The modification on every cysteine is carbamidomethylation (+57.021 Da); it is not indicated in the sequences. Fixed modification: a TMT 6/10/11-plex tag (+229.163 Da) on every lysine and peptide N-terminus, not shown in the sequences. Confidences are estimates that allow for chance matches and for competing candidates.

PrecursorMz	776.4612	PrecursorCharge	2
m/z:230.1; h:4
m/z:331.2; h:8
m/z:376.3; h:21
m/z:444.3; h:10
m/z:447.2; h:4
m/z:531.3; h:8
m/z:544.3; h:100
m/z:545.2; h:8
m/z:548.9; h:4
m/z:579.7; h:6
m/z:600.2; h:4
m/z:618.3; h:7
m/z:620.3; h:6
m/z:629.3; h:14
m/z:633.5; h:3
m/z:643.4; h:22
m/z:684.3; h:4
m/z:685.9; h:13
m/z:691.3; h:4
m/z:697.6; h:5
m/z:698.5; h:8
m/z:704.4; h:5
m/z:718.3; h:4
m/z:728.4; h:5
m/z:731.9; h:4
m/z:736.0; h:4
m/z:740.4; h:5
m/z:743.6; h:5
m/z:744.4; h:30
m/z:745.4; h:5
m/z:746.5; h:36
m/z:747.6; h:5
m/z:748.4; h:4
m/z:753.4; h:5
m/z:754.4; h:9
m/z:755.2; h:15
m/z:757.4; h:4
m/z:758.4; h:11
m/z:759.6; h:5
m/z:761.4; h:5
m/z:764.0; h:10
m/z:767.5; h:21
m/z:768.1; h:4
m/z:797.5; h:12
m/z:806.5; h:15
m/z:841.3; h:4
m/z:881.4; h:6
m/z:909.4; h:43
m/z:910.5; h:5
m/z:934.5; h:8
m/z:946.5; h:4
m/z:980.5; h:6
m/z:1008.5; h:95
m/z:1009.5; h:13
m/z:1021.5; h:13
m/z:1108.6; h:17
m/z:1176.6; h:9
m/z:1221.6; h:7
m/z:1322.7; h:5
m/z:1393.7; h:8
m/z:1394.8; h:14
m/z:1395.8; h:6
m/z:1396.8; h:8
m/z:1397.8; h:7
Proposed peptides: {"TLSSQYVPAK": "near certain"}
Modifications: only the fixed ones
Molecular formula: C65[13C]8H120N14[15N]2O20
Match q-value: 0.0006
Protein: Uveal autoantigen with coiled-coil domains and ankyrin repeats (Uaca, Q8CGB3)
Species: Mus musculus
Observed mass: 1550.908 Da
Order not shown by the fragments: none
Fragment matches:
m/z:230.1; h:4; ion:?
m/z:331.2; h:8; ion:b1
m/z:376.3; h:21; ion:y1
m/z:444.3; h:10; ion:b2
m/z:447.2; h:4; ion:y2
m/z:531.3; h:8; ion:b3
m/z:544.3; h:100; ion:y3
m/z:545.2; h:8; ion:y3 M+1
m/z:548.9; h:4; ion:?
m/z:579.7; h:6; ion:?
m/z:600.2; h:4; ion:b4-H2O
m/z:618.3; h:7; ion:b4
m/z:620.3; h:6; ion:?
m/z:629.3; h:14; ion:?
m/z:633.5; h:3; ion:?
m/z:643.4; h:22; ion:y4
m/z:684.3; h:4; ion:?
m/z:685.9; h:13; ion:?
m/z:691.3; h:4; ion:?
m/z:697.6; h:5; ion:?
m/z:698.5; h:8; ion:?
m/z:704.4; h:5; ion:?
m/z:718.3; h:4; ion:?
m/z:728.4; h:5; ion:b5-H2O
m/z:731.9; h:4; ion:?
m/z:736.0; h:4; ion:?
m/z:740.4; h:5; ion:?
m/z:743.6; h:5; ion:?
m/z:744.4; h:30; ion:?
m/z:745.4; h:5; ion:?
m/z:746.5; h:36; ion:b5
m/z:747.6; h:5; ion:b5 M+1
m/z:748.4; h:4; ion:?
m/z:753.4; h:5; ion:?
m/z:754.4; h:9; ion:?
m/z:755.2; h:15; ion:?
m/z:757.4; h:4; ion:?
m/z:758.4; h:11; ion:?
m/z:759.6; h:5; ion:?
m/z:761.4; h:5; ion:?
m/z:764.0; h:10; ion:?
m/z:767.5; h:21; ion:prec-H2O^2
m/z:768.1; h:4; ion:?
m/z:797.5; h:12; ion:?
m/z:806.5; h:15; ion:y5
m/z:841.3; h:4; ion:?
m/z:881.4; h:6; ion:a6
m/z:909.4; h:43; ion:b6
m/z:910.5; h:5; ion:b6 M+1
m/z:934.5; h:8; ion:y6
m/z:946.5; h:4; ion:?
m/z:980.5; h:6; ion:a7
m/z:1008.5; h:95; ion:b7
m/z:1009.5; h:13; ion:b7 M+1
m/z:1021.5; h:13; ion:y7
m/z:1108.6; h:17; ion:y8
m/z:1176.6; h:9; ion:b9
m/z:1221.6; h:7; ion:y9
m/z:1322.7; h:5; ion:?
m/z:1393.7; h:8; ion:?
m/z:1394.8; h:14; ion:?
m/z:1395.8; h:6; ion:?
m/z:1396.8; h:8; ion:?
m/z:1397.8; h:7; ion:?

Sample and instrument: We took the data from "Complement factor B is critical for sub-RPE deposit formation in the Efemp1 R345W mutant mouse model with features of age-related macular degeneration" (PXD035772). Sample from Mus musculus. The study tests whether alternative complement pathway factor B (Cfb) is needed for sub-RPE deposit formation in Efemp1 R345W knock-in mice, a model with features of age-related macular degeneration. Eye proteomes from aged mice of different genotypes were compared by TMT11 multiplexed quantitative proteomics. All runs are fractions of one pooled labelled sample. The protease here was trypsin. The fragmentation method was CID, and the measurements were made on Orbitrap Fusion Lumos. The fragment scans are low resolution (about ±0.5 m/z).